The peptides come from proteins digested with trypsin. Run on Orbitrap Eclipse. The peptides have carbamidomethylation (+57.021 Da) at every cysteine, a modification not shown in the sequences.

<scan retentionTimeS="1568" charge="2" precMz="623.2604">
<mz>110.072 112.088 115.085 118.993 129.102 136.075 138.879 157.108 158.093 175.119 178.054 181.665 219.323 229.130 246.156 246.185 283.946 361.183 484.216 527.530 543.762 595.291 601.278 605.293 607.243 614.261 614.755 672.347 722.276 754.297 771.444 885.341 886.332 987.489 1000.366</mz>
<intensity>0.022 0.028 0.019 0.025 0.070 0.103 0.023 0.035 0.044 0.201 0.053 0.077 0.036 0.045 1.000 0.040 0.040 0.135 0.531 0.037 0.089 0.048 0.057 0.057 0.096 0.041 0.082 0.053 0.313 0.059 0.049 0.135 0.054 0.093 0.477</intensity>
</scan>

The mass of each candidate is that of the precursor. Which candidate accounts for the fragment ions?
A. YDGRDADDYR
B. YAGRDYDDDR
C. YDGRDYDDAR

It is C, YDGRDYDDAR. A count of matched b and y ions gives 4 for A, 1 for B and 8 for C.

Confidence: secure
Explained peaks:
- 175.119: y1 +R
- 246.156: y2 +A
- 361.183: y3 +D
- 754.297: y6 +DYD
- 484.216: y8(2+) +GR
- 607.243: b5
- 885.341: b7 +YD
- 1000.366: b8 +D
- 157.108: y1-18
- 158.093: y1-17
- 229.130: y2-17
- 614.261: precursor-18(2+)
- 112.088: Imm-R-17
- 136.075: Imm-Y